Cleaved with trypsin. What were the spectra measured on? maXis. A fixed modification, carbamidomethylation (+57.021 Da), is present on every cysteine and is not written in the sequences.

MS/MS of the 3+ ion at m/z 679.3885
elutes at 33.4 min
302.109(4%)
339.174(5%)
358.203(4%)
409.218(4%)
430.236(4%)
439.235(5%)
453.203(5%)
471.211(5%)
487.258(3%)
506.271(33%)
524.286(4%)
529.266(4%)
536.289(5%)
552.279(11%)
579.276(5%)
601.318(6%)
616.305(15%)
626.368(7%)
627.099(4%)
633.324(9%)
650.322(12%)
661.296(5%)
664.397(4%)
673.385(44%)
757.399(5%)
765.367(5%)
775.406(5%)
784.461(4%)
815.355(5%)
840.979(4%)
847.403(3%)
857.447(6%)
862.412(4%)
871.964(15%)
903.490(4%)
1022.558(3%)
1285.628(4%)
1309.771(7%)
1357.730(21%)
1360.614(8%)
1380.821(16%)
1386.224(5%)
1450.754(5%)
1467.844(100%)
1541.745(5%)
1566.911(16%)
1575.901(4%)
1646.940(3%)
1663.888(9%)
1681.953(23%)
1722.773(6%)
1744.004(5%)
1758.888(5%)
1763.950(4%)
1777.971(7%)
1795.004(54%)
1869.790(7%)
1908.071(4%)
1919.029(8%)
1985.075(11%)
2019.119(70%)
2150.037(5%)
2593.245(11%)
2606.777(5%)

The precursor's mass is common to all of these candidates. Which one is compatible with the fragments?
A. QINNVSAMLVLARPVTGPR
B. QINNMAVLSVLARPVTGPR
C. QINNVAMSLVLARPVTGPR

Candidate A. Matches among the b and y ions: 9 for A, 6 for B and 7 for C.

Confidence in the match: almost certain
Fragment assignments: 430.236 -> y4; 453.203 -> b4-17; 552.279 -> b5-17; 626.368 -> y6; 673.385 -> prec-18(3+); 840.979 -> y16(2+); 1309.771 -> y12; 1380.821 -> y13; 1467.844 -> y14; 1566.911 -> y15; 1777.971 -> y17-17; 1795.004 -> y17; 1908.071 -> y18